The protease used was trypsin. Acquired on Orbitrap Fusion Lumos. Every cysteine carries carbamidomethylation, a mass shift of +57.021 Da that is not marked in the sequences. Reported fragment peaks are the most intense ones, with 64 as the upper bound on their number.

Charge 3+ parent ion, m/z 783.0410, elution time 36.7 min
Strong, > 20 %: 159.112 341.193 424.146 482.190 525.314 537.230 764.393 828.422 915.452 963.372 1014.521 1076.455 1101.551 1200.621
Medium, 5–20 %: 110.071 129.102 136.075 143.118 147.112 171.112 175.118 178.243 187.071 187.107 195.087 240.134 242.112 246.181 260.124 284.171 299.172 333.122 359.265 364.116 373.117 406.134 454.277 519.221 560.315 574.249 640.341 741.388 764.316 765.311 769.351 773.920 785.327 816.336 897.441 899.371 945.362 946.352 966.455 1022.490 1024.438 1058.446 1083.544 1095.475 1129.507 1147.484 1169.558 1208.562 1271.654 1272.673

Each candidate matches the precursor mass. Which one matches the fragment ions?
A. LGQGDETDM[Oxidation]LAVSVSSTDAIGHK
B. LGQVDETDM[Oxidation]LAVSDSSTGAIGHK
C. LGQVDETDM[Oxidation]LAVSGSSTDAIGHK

A (LGQGDETDM[Oxidation]LAVSVSSTDAIGHK).

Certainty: near certain, 99%
Peak labels:
  147.112 y1
  284.171 y2
  341.193 y3
  454.277 y4
  525.314 y5
  640.341 y6
  741.388 y7
  828.422 y8
  915.452 y9
  1014.521 y10
  1101.551 y11
  1200.621 y12
  1271.654 y13
  171.112 b2
  299.172 b3
  816.336 b8
  963.372 b9
  1076.455 b10
  1147.484 b11
  129.102 y1-H2O
  897.441 y9-H2O
  1083.544 y11-H2O
  899.371 b9-CH4SO
  945.362 b9-H2O
  946.352 b9-NH3
  1058.446 b10-H2O
  143.118 a2
  159.112 internal-VS-CO
  187.071 internal-DA
  187.107 internal-VS
  195.087 internal-GH
  364.116 internal-TDM[Oxidation]
  110.071 imm. H